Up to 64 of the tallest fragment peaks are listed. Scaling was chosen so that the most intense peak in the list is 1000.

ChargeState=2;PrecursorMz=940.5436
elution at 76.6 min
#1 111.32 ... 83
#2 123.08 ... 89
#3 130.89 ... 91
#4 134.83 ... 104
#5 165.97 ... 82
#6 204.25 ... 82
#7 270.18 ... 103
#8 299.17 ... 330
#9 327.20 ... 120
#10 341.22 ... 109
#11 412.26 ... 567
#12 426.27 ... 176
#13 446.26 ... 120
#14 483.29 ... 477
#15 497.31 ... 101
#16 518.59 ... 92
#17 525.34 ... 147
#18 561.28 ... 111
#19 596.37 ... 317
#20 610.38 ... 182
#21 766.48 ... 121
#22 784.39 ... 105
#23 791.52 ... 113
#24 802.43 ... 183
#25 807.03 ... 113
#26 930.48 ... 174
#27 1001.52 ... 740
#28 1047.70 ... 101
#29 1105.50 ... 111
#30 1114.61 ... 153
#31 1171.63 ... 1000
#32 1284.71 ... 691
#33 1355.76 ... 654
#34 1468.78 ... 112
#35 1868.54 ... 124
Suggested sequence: IGVAALALGIAQGALDEAVK (prob. 99%)
Mods: none
Formula: C84H146N22O26
Monoisotopic mass: 1879.0779 Da
Precursor error: -2.8 ppm
Intensity explained: 71%
Taxon: Clostridioides difficile
Precursor neutral mass: 1879.073 Da
Order not fixed by the main ion series: I1-V3, G13-L15, E17-K20
Peak assignments: 270.18 b3+, 299.17 int. GVAA, 327.20 int. AALA, 341.22 b4+, 412.26 b5+, 446.26 y4+, 525.34 b6+, 561.28 y5+, 596.37 b7+, 766.48 b9+, 802.43 y8+, 930.48 y9+, 1001.52 y10+, 1114.61 y11+, 1171.63 y12+, 1284.71 y13+, 1355.76 y14+

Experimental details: The sample originates from Clostridioides difficile 630. Experimental condition: strain: 630Δerm; genotype: wild type; material: cells; medium: brain heart infusion; treatment: none (control, before nisin); time: 0 min; extract: membrane fraction; method: Q Exactive, top10 DDA. Peptides were generated by digestion with trypsin. The fragmentation method was HCD.